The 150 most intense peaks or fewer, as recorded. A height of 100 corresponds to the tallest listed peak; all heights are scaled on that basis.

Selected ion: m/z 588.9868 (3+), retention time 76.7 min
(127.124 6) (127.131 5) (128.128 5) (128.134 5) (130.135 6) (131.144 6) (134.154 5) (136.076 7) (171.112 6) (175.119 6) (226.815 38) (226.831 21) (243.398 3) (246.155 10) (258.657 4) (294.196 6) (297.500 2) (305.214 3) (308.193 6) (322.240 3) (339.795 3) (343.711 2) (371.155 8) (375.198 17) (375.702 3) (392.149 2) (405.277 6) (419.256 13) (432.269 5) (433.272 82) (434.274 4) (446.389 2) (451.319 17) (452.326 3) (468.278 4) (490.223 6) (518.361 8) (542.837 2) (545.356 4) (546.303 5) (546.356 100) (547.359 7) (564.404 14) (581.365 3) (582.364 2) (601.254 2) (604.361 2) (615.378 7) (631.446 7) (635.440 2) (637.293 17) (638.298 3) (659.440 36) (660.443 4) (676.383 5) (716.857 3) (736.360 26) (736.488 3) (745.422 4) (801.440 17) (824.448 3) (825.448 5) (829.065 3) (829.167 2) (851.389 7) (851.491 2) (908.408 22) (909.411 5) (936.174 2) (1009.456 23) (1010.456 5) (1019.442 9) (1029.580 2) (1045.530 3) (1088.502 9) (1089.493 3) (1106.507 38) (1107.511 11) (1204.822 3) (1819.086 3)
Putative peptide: [TMTpro]-QLLPTGDVFDEAR
Chance of being right: 0.99
PTMs: a TMTpro tag on the N-terminus | Calculated mass: 1763.9379 Da | Explained intensity: 66% | Backbone bonds with an ion: 12 of 12 | Source protein: Glutamine-dependent NAD(+) synthetase (nadE, Q6MGT5) | Species: Bdellovibrio bacteriovorus
Labelled peaks:
y1	175.119
y2	246.155
y3	375.198
y4	490.223
y5	637.293
y6	736.360
y7	851.389
y8	908.408
y9	1009.456
y10	1106.507
b1	433.272
b2	546.356
b3	659.440
b7	1029.580
y10-H2O	1088.502
a1	405.277
a2	518.361
a3	631.446
internal PTGD	371.155
tag ion	305.214
reporter ion	127.124
reporter ion	127.131
reporter ion	128.128
reporter ion	128.134
reporter ion	130.135
reporter ion	131.144
reporter ion	134.154
b1+i	434.274
b2+i	547.359
y5+i	638.298
b3+i	660.443
y8+i	909.411
y9+i	1010.456
y10+i	1107.511

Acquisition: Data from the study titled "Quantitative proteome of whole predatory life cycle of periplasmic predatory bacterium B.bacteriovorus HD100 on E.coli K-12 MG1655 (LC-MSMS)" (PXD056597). The sample was sourced from Bdellovibrio bacteriovorus HD100. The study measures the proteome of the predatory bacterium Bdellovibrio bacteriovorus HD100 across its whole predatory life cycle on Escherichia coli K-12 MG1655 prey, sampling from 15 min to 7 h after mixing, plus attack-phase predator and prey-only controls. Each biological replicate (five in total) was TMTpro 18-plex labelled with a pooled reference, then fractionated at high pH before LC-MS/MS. Sample details: strain: HD100 and K-12 MG1655; material: cell pellet; genotype: wild type; medium: Ca/HEPES buffer. The proteins had been digested by trypsin. Acquired on Orbitrap Fusion Lumos.